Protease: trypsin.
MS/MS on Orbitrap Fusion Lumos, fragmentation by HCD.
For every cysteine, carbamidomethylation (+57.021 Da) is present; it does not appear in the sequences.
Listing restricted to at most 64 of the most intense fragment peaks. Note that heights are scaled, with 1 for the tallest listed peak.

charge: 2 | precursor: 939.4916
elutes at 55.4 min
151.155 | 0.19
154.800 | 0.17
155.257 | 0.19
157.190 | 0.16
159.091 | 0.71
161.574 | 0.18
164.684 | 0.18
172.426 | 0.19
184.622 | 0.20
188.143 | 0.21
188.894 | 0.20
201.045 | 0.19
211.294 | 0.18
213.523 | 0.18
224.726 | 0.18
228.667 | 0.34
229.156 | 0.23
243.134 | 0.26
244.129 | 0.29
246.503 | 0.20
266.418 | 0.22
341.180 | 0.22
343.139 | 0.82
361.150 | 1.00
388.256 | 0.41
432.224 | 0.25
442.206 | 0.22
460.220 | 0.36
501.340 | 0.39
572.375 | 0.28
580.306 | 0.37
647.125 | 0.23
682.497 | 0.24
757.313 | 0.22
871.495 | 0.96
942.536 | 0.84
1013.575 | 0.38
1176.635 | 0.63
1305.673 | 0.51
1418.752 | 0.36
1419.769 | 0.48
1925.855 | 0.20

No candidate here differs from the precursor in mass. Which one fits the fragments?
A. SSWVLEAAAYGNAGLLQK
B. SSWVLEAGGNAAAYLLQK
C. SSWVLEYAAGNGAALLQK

C
b and y ions that find a matching peak: 7 for A, 7 for B and 11 for C.

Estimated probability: 99%
What each peak is:
m/z 361.150: b3
m/z 871.495: y9
m/z 942.536: y10
m/z 343.139: b3-H2O
m/z 159.091: imm W
m/z 1176.635: y12
m/z 1305.673: y13
m/z 388.256: y3
m/z 501.340: y4
m/z 1013.575: y11
m/z 580.306: y12-NH3++
m/z 460.220: b4
m/z 1418.752: y14
m/z 572.375: y5
m/z 243.134: LE internal
m/z 432.224: a4
m/z 442.206: b4-H2O